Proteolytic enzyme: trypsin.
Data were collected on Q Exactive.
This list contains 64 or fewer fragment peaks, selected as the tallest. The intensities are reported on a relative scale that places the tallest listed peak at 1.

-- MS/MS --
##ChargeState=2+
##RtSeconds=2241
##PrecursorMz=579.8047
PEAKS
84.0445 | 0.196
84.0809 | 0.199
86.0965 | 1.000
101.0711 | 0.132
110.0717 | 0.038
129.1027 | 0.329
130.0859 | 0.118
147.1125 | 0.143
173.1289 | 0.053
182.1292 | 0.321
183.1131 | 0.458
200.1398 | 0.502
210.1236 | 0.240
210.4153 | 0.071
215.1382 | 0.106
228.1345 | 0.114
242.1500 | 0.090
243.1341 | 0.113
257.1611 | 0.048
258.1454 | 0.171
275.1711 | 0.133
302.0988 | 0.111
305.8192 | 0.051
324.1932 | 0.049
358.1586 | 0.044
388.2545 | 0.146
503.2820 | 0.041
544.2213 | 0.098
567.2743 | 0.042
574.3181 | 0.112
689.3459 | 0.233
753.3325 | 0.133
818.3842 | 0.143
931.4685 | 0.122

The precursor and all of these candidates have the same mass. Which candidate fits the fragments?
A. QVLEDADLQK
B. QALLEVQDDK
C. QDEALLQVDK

A, which is QVLEDADLQK. Ion matches (b and y): 9 for A, 1 for B and 1 for C.

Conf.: confident
Fragment assignments: 147.11 is y1, 275.17 is y2, 388.25 is y3, 503.28 is y4, 574.32 is y5, 689.35 is y6, 818.38 is y7, 931.47 is y8, 228.13 is b2, 129.10 is y1-H2O, 130.09 is y1-NH3, 257.16 is y2-H2O, 258.15 is y2-NH3, 210.12 is b2-H2O, 324.19 is b3-NH3, 567.27 is b5-H2O, 753.33 is b7-H2O, 101.07 is a1, 200.14 is a2, 215.14 is int LE-CO, 242.15 is int LQ, 243.13 is int LE, 302.10 is int DAD, 358.16 is int LED, 84.04 is immonium E-H2O, 84.08 is immonium K-NH3, 86.10 is immonium L/I